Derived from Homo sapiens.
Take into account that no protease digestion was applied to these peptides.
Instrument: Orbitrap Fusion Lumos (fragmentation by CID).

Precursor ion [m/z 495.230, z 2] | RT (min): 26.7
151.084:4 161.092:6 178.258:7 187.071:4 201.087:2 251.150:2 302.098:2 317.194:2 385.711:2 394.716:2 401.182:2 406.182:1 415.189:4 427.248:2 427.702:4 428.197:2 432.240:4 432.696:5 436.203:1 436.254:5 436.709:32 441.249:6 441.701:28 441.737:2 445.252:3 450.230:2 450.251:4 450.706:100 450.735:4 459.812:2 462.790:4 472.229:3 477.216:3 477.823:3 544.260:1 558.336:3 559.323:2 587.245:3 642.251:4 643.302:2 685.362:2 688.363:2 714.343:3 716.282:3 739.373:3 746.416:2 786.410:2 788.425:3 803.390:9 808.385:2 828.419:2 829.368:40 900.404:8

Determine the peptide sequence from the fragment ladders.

Precursor at m/z 495.230 and 2+, hence neutral mass 988.445 Da.

The y series is read from the C-terminus and starts from water plus a proton (19.018):
y2 161.092: +142.074 = maybe A + A
y(n) 559.323: +398.231 = a stretch that the mass alone does not identify
y(n) 688.363: +129.040 = E
y(n) 803.390: +115.027 = D
The last y ion falls 186.06 short of MH+, which corresponds to a mass that would fit W, or A + D, or E + G

With a proton (1.007) as the starting point, the b ladder from the N-terminus reads:
b(n) 187.071: +186.064 = a mass that would fit W, or A + D, or E + G
b(n) 302.098: +115.027 = D
b(n) 587.245: +285.147 = a mass that would fit E + R, or V + W
b(n) 716.282: +129.037 = E
b(n) 829.368: +113.086 = L/I
b(n) 900.404: +71.036 = A
Step from the last b ion to MH+ less water: 71.04 = A

Joining the ladders at b 587.245 and y 559.323: 156.11 = R

These singly charged ions give only part of the sequence: {186.064}DERELAA. Mass does not tell L from I, so L stands for either.

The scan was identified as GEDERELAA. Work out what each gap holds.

186.064 = GE (calculated 186.064)
Its calculated mass is 988.446 Da, and the precursor gives 988.445.

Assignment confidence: 0.99
Fragment ions:
mz,ion
161.092,y2
559.323,y5
688.363,y6
803.390,y7
187.071,b2
302.098,b3
587.245,b5
716.282,b6
829.368,b7
415.189,b7²⁺
900.404,b8
450.706,b8²⁺
406.182,b7-H2O²⁺
441.701,b8-H2O²⁺